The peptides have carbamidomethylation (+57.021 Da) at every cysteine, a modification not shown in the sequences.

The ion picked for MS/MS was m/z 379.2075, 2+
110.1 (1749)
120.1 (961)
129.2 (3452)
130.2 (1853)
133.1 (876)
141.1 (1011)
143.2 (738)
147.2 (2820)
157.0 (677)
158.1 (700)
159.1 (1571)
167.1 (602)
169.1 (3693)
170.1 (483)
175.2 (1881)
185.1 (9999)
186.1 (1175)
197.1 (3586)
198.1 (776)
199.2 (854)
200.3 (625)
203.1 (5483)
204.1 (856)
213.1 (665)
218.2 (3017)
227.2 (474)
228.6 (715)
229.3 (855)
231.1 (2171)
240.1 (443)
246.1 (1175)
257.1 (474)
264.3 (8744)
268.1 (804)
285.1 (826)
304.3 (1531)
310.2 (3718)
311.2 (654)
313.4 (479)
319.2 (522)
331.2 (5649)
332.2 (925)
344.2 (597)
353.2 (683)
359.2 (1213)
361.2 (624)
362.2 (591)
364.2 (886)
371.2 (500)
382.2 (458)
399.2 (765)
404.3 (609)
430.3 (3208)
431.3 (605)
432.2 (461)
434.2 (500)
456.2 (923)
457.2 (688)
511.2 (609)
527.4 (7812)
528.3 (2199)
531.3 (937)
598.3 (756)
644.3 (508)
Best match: DDPVLAK
Assignment confidence: secure
Could also be: none
Elemental formula: C33H56N8O12 | Precursor error: -1.7 ppm | Intensity explained: 47% | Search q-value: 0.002 | Source protein: Ribosomal oxygenase 2 (Riox2, Q8CD15) | Position in protein: 69-75
Identified fragments:
110.1 (1749) unknown
120.1 (961) unknown
129.2 (3452) y1-H2O
130.2 (1853) unknown
133.1 (876) unknown
141.1 (1011) unknown
143.2 (738) unknown
147.2 (2820) y1
157.0 (677) unknown
158.1 (700) unknown
159.1 (1571) unknown
167.1 (602) unknown
169.1 (3693) unknown
170.1 (483) unknown
175.2 (1881) unknown
185.1 (9999) unknown
186.1 (1175) unknown
197.1 (3586) unknown
198.1 (776) unknown
199.2 (854) unknown
200.3 (625) unknown
203.1 (5483) a2
204.1 (856) unknown
213.1 (665) b2-H2O
218.2 (3017) y2
227.2 (474) unknown
228.6 (715) unknown
229.3 (855) unknown
231.1 (2171) b2
240.1 (443) unknown
246.1 (1175) unknown
257.1 (474) unknown
264.3 (8744) y5(2+)
268.1 (804) unknown
285.1 (826) unknown
304.3 (1531) unknown
310.2 (3718) b3-H2O
311.2 (654) unknown
313.4 (479) unknown
319.2 (522) unknown
331.2 (5649) y3
332.2 (925) unknown
344.2 (597) unknown
353.2 (683) unknown
359.2 (1213) unknown
361.2 (624) unknown
362.2 (591) unknown
364.2 (886) unknown
371.2 (500) unknown
382.2 (458) unknown
399.2 (765) a4
404.3 (609) unknown
430.3 (3208) y4
431.3 (605) y4 13C
432.2 (461) unknown
434.2 (500) unknown
456.2 (923) unknown
457.2 (688) unknown
511.2 (609) unknown
527.4 (7812) y5
528.3 (2199) y5 13C
531.3 (937) unknown
598.3 (756) unknown
644.3 (508) unknown

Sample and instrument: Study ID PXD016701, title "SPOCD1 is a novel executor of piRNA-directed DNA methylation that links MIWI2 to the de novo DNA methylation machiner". Sample: Mus musculus. The study asks how the piRNA-guided protein MIWI2 directs de novo DNA methylation of young transposable elements in male foetal germ cells. Anti-HA affinity purifications from foetal testes of mice carrying HA-tagged SPOCD1 were compared with the same purification from wild-type testes to find SPOCD1-associated proteins, with lysates treated with benzonase. Experimental condition: material: foetal testis; time: embryonic day 16.5; genotype: wild type; treatment: benzonase; extract: anti-HA immunoprecipitation. Proteolytic enzyme: trypsin. Instrument and fragmentation method: Orbitrap Fusion Lumos, HCD. MS2 resolution: low (0.5 m/z tolerance).